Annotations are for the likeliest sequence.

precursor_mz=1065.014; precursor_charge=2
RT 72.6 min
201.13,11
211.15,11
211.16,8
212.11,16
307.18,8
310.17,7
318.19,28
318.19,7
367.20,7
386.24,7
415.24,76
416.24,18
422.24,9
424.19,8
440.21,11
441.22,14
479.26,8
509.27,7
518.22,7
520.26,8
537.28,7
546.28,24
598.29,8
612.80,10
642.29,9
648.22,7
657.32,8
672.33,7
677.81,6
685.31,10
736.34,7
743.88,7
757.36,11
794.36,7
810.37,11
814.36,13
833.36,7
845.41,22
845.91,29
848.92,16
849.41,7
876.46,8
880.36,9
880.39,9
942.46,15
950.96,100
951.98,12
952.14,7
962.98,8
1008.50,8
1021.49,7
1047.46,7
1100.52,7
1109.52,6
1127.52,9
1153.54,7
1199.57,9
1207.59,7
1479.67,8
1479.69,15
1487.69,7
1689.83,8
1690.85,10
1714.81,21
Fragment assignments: y2 318.19, y3 415.24, internal-IPNP 422.24, b4 440.21, internal-PNPIG 479.26, y4 546.28, y15^2 845.41, y15^2 isotope 845.91, b16-NH3^2 849.41, y7 876.46, y17-NH3^2 942.46, y17^2 950.96, b18^2 962.98, y13 1479.67, y15 1689.83, y15 isotope 1690.85, b16 1714.81
Interpretation: DIPNPIGSENSEKTTMPLW
Estimated confidence: 0.90
Mods: none | Matched intensity: 48% | Neutral mass: 2128.013 Da

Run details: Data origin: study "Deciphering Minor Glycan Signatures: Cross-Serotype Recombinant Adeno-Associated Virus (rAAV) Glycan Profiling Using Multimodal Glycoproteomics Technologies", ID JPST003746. Sample details: organism: adeno-associated virus (recombinant vector); strain: AAV serotype 5; material: purified recombinant AAV vector preparation. Protease for the digest: Asp-N. For these measurements the instrument was timsTOF fleX MALDI-2.